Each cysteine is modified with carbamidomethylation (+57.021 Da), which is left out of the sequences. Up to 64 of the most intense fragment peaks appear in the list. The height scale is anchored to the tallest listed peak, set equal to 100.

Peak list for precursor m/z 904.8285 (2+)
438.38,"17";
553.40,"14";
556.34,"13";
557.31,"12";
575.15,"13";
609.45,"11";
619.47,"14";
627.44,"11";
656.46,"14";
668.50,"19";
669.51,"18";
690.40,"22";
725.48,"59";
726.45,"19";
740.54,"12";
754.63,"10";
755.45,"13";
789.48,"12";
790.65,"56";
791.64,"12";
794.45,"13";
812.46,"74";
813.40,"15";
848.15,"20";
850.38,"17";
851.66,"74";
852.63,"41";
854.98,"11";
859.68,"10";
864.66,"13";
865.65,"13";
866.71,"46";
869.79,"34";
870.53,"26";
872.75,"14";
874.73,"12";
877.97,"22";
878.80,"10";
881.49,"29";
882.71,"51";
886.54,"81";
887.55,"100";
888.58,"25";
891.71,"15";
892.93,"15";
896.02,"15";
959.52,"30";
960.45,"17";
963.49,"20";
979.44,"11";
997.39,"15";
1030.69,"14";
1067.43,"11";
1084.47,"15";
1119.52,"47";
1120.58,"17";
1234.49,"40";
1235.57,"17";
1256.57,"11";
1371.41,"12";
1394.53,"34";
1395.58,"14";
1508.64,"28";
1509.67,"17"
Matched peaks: 438.38 is y4, 553.40 is y5 +D, 668.50 is y6 +D, 725.48 is y7 +G, 812.46 is y8 +S, 959.52 is y9 +F, 1119.52 is y10 +C, 1234.49 is y11 +D, 1394.53 is y12 +C, 1508.64 is y13 +N, 790.65 is y14++ +A, 848.15 is y15++ +D, 575.15 is b5, 690.40 is b6 +D, 850.38 is b7 +C, 997.39 is b8 +F, 1084.47 is b9 +S, 1256.57 is b11 +GD, 1371.41 is b12 +D, 794.45 is y8-H2O, 979.44 is b8-H2O, 1067.43 is b9-NH3, 896.02 is parent-H2O++, 726.45 is y7 M+1, 813.40 is y8 M+1, 960.45 is y9 M+1, 1120.58 is y10 M+1, 1235.57 is y11 M+1, 1395.58 is y12 M+1, 1509.67 is y13 M+1
Leading candidate: NDANCDCFSGDDGYAK
ID confidence: 99%
Theoretical neutral mass: 1807.6414 Da
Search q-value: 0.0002
From protein: Teneurin-4 (Tenm4, Q3UHK6)
Observed mass: 1807.642 Da
Order not fixed by the main ion series: G13-K16

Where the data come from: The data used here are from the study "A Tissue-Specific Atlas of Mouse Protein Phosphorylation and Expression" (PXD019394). The sample was taken from Mus musculus. Conditions of this sample: run type: fraction series; material: brain; extract: whole proteome, in-gel tryptic digest; fraction: 2. Protein digestion was performed with trypsin. Setup: LTQ Orbitrap, CID. Fragments were measured at unit resolution, so match them within 0.5 m/z.